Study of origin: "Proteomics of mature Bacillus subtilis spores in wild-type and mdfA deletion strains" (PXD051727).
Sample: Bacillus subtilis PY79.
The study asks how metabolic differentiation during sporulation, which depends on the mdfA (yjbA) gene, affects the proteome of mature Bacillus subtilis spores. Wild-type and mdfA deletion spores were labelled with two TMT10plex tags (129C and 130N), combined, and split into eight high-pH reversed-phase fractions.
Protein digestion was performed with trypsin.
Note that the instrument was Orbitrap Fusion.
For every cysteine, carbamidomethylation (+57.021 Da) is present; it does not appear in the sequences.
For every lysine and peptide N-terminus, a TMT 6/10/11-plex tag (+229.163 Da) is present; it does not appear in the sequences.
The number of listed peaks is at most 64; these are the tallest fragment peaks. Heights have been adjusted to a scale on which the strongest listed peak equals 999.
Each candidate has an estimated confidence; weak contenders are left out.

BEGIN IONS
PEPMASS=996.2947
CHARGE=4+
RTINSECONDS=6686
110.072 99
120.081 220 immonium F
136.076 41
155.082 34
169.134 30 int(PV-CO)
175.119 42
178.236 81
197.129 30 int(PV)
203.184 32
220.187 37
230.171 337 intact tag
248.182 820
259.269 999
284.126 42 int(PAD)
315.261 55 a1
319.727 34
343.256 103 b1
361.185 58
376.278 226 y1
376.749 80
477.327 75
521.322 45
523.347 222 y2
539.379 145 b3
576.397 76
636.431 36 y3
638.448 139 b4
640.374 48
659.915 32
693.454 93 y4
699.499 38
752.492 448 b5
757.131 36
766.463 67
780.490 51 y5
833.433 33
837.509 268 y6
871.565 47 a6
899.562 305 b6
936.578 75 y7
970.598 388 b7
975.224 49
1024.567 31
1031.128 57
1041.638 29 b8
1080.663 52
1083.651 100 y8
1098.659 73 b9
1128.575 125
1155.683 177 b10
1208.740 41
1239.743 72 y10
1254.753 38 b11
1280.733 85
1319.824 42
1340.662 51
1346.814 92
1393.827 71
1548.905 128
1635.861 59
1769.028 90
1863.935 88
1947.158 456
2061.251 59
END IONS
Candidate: LPVVNFAAGGVATPADAALM[Oxidation]M[Oxidation]QLGADGVFVGSGIFK
Reliability: probable
Mods: oxidation on M20 and oxidation on M21; Formula: C175[13C]8H291N41[15N]2O51S2; Calculated mass: 3981.1150 Da; Matched intensity: 46%; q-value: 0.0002; From protein: Pyridoxal 5'-phosphate synthase subunit PdxS (pdxS, P37527); Residues: 205-240; Protein's organism: Bacillus subtilis